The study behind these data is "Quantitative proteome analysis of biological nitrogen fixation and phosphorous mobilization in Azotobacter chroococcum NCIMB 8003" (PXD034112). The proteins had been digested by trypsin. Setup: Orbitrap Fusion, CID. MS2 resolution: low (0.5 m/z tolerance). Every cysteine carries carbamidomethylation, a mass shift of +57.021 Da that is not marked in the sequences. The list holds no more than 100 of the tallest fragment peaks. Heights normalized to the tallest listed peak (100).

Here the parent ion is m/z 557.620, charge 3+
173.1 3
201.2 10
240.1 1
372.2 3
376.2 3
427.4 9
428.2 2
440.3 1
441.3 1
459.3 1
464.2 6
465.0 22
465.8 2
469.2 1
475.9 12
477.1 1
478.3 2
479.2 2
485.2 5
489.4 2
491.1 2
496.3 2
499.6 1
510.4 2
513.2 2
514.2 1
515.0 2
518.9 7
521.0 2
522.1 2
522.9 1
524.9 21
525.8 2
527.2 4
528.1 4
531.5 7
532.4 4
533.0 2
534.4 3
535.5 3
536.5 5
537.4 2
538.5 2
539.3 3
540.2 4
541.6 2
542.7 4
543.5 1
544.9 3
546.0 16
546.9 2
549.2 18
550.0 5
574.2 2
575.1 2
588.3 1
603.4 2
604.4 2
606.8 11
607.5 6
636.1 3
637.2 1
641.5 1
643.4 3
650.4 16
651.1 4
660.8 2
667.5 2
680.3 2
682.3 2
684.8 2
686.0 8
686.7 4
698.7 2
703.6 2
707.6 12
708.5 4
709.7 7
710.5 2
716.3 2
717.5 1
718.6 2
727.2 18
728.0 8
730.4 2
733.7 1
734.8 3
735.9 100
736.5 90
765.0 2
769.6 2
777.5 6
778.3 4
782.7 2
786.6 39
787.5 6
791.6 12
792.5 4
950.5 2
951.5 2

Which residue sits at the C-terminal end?
That is arginine (R).

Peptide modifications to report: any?
No modifications to list.

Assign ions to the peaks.
735.9 y14^2 | 786.6 y15^2 | 524.9 y15^3 | 727.2 y14-H2O^2 or y14-NH3^2 | 549.2 y10^2 | 650.4 y12^2 | 707.6 y13^2 | 475.9 y9^2 | 606.8 y11^2 | 201.2 b2 | 427.4 y8^2 | 372.2 b4 | 173.1 a2 | 376.2 y4 | 603.4 y6 | 950.5 y9 | 951.5 y9 iso1

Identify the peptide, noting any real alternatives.
* VTGNSDFPHINLGSGR, high